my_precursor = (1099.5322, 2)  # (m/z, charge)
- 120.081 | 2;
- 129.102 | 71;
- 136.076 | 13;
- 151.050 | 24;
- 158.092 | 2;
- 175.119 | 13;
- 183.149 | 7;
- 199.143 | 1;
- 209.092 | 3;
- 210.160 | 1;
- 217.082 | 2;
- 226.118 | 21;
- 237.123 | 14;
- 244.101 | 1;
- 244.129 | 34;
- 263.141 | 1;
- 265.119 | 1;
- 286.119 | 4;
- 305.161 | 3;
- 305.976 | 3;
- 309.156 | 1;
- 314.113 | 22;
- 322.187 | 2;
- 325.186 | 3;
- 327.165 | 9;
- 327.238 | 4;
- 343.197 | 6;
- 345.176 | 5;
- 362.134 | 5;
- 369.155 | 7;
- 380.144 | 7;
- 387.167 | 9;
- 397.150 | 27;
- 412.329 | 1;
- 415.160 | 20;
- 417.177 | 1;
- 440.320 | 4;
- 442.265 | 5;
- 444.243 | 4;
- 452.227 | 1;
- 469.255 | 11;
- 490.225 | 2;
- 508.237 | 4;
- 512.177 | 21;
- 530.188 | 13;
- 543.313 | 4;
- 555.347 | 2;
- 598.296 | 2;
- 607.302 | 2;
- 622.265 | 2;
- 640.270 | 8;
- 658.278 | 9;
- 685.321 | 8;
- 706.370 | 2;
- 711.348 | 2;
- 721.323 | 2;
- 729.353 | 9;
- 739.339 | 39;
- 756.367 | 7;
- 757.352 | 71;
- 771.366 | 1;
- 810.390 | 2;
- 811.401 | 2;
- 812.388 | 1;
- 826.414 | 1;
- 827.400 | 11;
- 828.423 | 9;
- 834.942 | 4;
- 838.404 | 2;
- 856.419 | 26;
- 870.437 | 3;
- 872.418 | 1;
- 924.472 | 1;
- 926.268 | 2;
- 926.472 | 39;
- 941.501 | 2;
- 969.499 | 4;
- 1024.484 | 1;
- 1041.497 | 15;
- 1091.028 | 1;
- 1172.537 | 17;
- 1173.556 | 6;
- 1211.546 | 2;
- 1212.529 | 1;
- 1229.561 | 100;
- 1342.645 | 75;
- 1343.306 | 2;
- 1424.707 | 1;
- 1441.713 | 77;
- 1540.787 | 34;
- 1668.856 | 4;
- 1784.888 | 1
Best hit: not identified
Observed mass: 2197.050 Da

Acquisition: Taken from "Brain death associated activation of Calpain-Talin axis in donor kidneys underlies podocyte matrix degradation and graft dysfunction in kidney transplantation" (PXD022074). Taxonomy: Homo sapiens. Protease used: trypsin. The instrument used was Q Exactive HF.